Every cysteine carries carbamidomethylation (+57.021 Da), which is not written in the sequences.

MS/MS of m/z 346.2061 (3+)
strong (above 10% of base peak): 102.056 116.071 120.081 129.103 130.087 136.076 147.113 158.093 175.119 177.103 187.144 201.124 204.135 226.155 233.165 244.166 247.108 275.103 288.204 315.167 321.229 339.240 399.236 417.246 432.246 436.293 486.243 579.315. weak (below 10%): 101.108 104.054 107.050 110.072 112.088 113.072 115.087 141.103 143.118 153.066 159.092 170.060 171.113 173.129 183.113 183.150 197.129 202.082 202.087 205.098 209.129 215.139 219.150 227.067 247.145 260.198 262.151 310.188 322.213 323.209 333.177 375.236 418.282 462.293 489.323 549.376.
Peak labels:
ion	m/z
y1 +K	147.11
y2 +P	244.17
b2 +KP	226.16
b3 +I	339.24
b4 +P	436.29
b5 +L	549.38
y1-H2O	129.10
y1-NH3	130.09
b2-NH3	209.13
b3-H2O	321.23
b3-NH3	322.21
b4-H2O	418.28
a1	101.11
E immonium	102.06
Possible sequences:
#1 KPIPLEDPK 99%
Modifications: none
Chemical formula: C48H81N11O14
Monoisotopic mass: 1035.5964 Da
Mass error: +0.0 ppm
Explained intensity: 26%
Backbone bonds with an ion: 6 of 8
Protein: Nucleolar complex protein 3 homolog (Noc3l, Q8VI84)
Residues: 60-68
Protein's organism: Mus musculus
Precursor neutral mass: 1035.596 Da
Residues whose order the peaks leave open: K1-P2, E6-D7

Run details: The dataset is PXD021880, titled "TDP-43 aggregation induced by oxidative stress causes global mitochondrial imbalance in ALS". This sample is of Mus musculus origin. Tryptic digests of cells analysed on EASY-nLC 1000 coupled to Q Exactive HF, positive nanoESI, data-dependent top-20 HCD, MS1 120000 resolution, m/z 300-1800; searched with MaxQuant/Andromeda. The digest was prepared with trypsin. The data come from Q Exactive HF. The software merged each recognised isotope cluster into one peak at charge 1.